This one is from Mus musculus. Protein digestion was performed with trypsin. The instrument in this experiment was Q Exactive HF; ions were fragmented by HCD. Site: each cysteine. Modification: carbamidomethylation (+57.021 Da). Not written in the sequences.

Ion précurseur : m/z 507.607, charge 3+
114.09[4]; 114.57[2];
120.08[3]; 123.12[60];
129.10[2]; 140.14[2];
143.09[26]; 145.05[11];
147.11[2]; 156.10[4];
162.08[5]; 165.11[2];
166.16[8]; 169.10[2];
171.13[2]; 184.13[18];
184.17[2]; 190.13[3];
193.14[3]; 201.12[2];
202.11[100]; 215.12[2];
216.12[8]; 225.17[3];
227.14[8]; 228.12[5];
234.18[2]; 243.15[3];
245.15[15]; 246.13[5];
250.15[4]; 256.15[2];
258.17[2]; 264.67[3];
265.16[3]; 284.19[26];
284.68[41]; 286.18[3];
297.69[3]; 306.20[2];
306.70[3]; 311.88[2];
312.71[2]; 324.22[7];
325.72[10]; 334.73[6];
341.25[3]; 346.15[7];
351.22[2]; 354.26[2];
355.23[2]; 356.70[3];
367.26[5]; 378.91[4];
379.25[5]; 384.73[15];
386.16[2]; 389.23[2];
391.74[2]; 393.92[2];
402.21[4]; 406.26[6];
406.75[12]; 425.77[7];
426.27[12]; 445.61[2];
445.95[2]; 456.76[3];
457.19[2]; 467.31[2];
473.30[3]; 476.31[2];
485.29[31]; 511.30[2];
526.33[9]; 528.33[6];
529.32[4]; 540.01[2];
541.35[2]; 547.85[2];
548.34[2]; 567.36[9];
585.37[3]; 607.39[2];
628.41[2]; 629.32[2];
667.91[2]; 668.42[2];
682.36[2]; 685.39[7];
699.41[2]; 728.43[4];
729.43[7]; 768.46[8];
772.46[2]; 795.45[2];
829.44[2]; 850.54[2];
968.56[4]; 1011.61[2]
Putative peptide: (+42.01)-VDEAVAVLQAHQAK
P(correct): 0.30
Alternative assignments: none in contention
Marked peaks:
114.09  a1
795.45  y7
129.10  y1-H2O
457.19  b4
201.12  y2-NH3
147.11  y1
682.36  y6
386.16  b3